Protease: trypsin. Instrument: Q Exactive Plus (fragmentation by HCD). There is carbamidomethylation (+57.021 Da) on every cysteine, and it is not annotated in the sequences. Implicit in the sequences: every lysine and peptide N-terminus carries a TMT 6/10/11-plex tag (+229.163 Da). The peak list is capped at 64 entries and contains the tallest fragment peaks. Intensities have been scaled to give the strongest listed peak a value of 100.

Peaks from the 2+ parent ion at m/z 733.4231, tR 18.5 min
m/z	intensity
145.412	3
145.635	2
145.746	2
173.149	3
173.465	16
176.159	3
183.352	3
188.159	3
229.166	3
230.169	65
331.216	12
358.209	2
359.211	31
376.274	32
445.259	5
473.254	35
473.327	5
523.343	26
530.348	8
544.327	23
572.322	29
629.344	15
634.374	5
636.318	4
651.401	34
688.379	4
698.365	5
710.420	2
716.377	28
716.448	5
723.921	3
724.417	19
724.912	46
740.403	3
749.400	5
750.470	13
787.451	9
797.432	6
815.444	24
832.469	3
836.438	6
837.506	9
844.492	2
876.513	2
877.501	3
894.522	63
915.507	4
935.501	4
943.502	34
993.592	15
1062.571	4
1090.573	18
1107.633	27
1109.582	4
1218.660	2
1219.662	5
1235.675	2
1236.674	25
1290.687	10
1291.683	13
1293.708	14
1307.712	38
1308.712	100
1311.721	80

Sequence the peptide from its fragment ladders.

The 2+ precursor ion, m/z 733.4231, has neutral mass 1464.832 Da.

Starting from water plus a proton (19.018), the y series reads from the C-terminus:
y1 376.274: +357.256 = K(+229.16)
y2 523.343: +147.069 = F
y3 651.401: +128.058 = Q
y4 750.470: +99.069 = V
y5 837.506: +87.036 = S
y6 894.522: +57.016 = G
y7 993.592: +99.070 = V
y8 1107.633: +114.041 = N
Between the last y ion and the whole peptide (MH+): 358.21 = E with the terminal +229.16

b fragments, read from the N-terminus, starting with one proton (1.007):
b1 359.211: +358.204 = E with the terminal +229.16
b2 473.254: +114.043 = N
b3 572.322: +99.068 = V
b4 629.344: +57.022 = G
b5 716.377: +87.033 = S
b6 815.444: +99.067 = V
b7 943.502: +128.058 = Q
b8 1090.573: +147.071 = F
Spacing between the final b ion and MH+ minus water: 357.26 = K(+229.16)

ENVGSVQFK, calculated mass 1464.834 Da, is the peptide that was matched.

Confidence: confident
Assignments: 230.169 (cleaved tag), 894.522 (y(6)), 724.912 (parent-NH3^2), 473.254 (b(2)), 943.502 (b(7)), 651.401 (y(3)), 376.274 (y(1)), 359.211 (b(1)), 572.322 (b(3)), 716.377 (b(5)), 1107.633 (y(8)), 523.343 (y(2)), 815.444 (b(6)), 544.327 (a(3)), 724.417 (parent-H2O^2), 1090.573 (b(8)), 993.592 (y(7)), 629.344 (b(4)), 750.470 (y(4)), 331.216 (a(1)), 837.506 (y(5)), 787.451 (a(6)), 797.432 (b(6)-H2O), 634.374 (y(3)-NH3), 445.259 (a(2)), 698.365 (b(5)-H2O), 915.507 (a(7)), 1062.571 (a(8)), 688.379 (a(5)), 877.501 (y(6)-NH3), 876.513 (y(6)-H2O)